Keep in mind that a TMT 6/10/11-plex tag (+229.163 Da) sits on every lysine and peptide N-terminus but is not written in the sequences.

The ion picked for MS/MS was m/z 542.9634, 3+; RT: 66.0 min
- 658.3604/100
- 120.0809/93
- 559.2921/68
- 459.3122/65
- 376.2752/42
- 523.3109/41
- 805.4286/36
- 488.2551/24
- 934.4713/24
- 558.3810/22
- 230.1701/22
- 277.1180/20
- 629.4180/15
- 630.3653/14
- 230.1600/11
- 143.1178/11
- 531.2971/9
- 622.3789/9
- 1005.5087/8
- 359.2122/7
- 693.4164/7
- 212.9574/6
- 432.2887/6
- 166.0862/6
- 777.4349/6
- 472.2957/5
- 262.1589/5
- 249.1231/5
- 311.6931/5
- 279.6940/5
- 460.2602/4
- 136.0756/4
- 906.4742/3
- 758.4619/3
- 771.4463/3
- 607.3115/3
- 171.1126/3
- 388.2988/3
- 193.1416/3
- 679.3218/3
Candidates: {"EEAVFEAVM[Oxidation]K": "99%"}
Modified residues: oxidation on M9
Formula: C67[13C]8H121N13[15N]2O22S
Calculated monoisotopic mass: 1625.8740 Da
Mass error: -3.5 ppm
Intensity explained: 94%
Backbone bonds with an ion: 9 of 9
Protein match: Kelch-like protein 41 (KLHL41, F6W4S0)
Protein's organism: Equus caballus
Ions assigned:
- 658.3604/100 b4
- 120.0809/93 imm. F
- 559.2921/68 b3
- 459.3122/65 y2-CH4SO
- 376.2752/42 y1
- 523.3109/41 y2
- 805.4286/36 b5
- 488.2551/24 b2
- 934.4713/24 b6
- 558.3810/22 y3-CH4SO
- 230.1701/22 intact tag
- 277.1180/20 internal FE
- 629.4180/15 y4-CH4SO
- 630.3653/14 a4
- 230.1600/11 y2-CH4SO++
- 143.1178/11 internal AV-CO
- 531.2971/9 a3
- 622.3789/9 y3
- 1005.5087/8 b7
- 359.2122/7 b1
- 693.4164/7 y4
- 212.9574/6 ?
- 432.2887/6 ?
- 166.0862/6 ?
- 777.4349/6 a5
- 472.2957/5 ?
- 262.1589/5 y2++
- 249.1231/5 internal FE-CO
- 311.6931/5 y3++
- 279.6940/5 y3-CH4SO++
- 460.2602/4 a2
- 136.0756/4 ?
- 906.4742/3 a6
- 758.4619/3 y5-CH4SO
- 771.4463/3 ?
- 607.3115/3 ?
- 171.1126/3 internal AV
- 388.2988/3 ?
- 193.1416/3 ?
- 679.3218/3 ?

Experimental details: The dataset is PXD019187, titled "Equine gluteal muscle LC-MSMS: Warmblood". Derived from Equus caballus. Experimental condition: strain: Warmblood; material: gluteus medius muscle; mixed groups: myofibrillar myopathy and control horses in one TMT10 set; extract: RIPA buffer protein extract, tryptic peptides. Protease: trypsin. Instrument | Q Exactive HF.